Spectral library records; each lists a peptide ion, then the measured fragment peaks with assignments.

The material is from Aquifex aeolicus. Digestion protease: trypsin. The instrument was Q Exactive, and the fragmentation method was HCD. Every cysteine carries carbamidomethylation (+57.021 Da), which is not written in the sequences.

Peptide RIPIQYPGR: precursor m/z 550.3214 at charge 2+
157.108, 14 <y1-H2O> | 171.112, 13 | 175.119, 26 <y1> | 185.165, 14 |
191.118, 33 | 201.123, 100 | 219.113, 32 | 225.171, 16 |
226.118, 11 | 229.118, 15 | 232.140, 15 <y2> | 234.145, 21 |
235.144, 37 | 240.133, 10 | 272.122, 10 | 312.166, 16 <y3-NH3> |
373.209, 33 | 382.177, 11 | 405.189, 10 | 502.335, 13 |
510.308, 13 | 518.817, 72 | 541.812, 33 <prec-NH3²⁺> | 602.352, 21 |
618.313, 44 | 656.312, 32 | 695.410, 12 | 717.374, 28 |
718.389, 13 | 743.454, 11 <a6> | 771.450, 10 <b6> | 830.456, 29 <y7> |
838.458, 17 | 866.442, 14 | 880.430, 28 | 925.507, 12 |
930.490, 13 | 943.535, 18 <y8> | 951.481, 11 | 1077.589, 37
Confidence: very strong

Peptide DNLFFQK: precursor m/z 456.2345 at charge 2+
165.102, 12 | 183.149, 12 | 185.056, 40 | 185.165, 52 |
186.124, 17 | 195.040, 18 | 197.129, 10 | 200.139, 9 |
202.082, 24 <a2> | 212.066, 22 <b2-H2O> | 213.050, 25 <b2-NH3> | 213.160, 20 |
226.155, 10 | 229.155, 25 | 230.077, 100 <b2> | 233.165, 9 <int. LF-CO> |
240.133, 10 | 244.165, 58 | 257.160, 23 <y2-H2O> | 258.144, 42 <y2-NH3> |
261.159, 12 <int. LF> | 267.149, 11 | 275.171, 25 <y2> | 276.134, 31 <int. FQ> |
280.129, 18 | 298.140, 43 | 343.160, 11 <b3> | 343.198, 18 |
387.203, 24 | 400.191, 12 | 422.239, 72 <y3> | 427.197, 12 |
428.284, 8 | 445.208, 36 | 527.361, 9 | 569.308, 72 <y4> |
598.391, 10 | 682.393, 40 <y5> | 699.439, 47 | 726.335, 12
Confidence: very strong